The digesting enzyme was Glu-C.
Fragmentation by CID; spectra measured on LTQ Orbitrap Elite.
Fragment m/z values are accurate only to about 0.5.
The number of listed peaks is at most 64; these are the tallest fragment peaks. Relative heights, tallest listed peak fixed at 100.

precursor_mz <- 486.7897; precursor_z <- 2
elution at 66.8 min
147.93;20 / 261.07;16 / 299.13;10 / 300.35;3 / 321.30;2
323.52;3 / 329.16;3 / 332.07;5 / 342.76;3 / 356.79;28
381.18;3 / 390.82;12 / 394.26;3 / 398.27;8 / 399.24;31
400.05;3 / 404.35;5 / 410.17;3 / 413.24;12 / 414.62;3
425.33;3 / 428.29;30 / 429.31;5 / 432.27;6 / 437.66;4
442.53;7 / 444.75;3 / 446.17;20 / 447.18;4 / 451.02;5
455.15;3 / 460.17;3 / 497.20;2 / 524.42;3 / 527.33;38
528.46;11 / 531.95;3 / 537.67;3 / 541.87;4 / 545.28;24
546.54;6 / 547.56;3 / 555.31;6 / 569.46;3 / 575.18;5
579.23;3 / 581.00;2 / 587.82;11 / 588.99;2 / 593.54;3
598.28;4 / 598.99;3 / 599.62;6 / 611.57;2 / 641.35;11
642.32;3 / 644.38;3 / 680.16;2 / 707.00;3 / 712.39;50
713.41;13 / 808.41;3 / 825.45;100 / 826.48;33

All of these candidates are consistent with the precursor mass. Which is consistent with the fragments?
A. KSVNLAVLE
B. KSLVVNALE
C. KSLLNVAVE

B.

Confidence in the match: 0.99
Matched peaks: y1 = 147.93; y2 = 261.07; b3 = 329.16; y3 = 332.07; b7++ = 356.79; b4-H2O = 410.17; b8++ = 413.24; b4 = 428.29; b4 iso1 = 429.31; y4 = 446.17; y4 iso1 = 447.18; b5 = 527.33; b5 iso1 = 528.46; y5 = 545.28; b6 = 641.35; b6 iso1 = 642.32; y6 = 644.38; b7 = 712.39; b7 iso1 = 713.41; b8-NH3 = 808.41; b8 = 825.45; b8 iso1 = 826.48